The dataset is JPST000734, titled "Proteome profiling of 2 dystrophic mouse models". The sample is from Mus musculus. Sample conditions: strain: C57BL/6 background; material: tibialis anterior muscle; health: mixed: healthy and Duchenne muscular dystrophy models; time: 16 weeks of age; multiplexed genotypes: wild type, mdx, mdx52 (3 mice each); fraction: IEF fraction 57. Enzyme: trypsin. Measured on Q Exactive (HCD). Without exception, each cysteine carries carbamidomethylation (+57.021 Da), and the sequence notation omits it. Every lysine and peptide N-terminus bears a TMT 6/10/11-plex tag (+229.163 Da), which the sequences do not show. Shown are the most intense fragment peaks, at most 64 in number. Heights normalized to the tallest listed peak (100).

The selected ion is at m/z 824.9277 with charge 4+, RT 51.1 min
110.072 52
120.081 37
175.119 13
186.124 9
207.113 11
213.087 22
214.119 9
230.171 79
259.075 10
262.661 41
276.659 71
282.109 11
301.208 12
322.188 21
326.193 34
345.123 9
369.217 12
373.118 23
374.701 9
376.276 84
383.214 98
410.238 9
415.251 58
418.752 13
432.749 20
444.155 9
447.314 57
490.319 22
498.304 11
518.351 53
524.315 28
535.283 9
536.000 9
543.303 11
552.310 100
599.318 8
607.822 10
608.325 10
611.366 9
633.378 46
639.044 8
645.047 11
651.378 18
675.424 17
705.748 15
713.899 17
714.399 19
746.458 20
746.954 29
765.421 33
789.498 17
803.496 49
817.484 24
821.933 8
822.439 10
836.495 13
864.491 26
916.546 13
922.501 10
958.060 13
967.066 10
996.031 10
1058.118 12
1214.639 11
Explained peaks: 552.310: b3; 383.214: b5(2+); 230.171: intact tag; 276.659: b3(2+); 415.251: b2; 110.072: imm. H; 120.081: imm. F; 326.193: b4(2+); 765.421: b5; 524.315: a3; 864.491: b6; 373.118: PDC internal; 213.087: PD internal; 322.188: y2; 432.749: b6(2+); 714.399: y10(2+) iso1; 651.378: b4; 713.899: y10(2+); 175.119: y1; 836.495: a6; 301.208: b1; 1214.639: y8; 543.303: y7(2+); 822.439: y12(2+) iso1; 608.325: y8(2+) iso1; 607.822: y8(2+); 186.124: VN-CO internal; 214.119: VN internal; 444.155: PDCA internal; 374.701: b5-NH3(2+); 410.238: VNVP internal; 535.283: b3-NH3; 821.933: y12(2+)
Peptide: ANHVNVPDCAFTVTDLVEGGKYEFR
Confidence in the match: 0.99
PTMs: only the fixed ones
Molecular formula: C141[13C]8H228N36[15N]2O44S
Theoretical neutral mass: 3295.6701 Da
Precursor mass error: +3.5 ppm
Matched intensity: 58%
Taxon: Mus musculus
Stretches of unproven order: P7-V13, T14-D15, L16-V17, G19-E23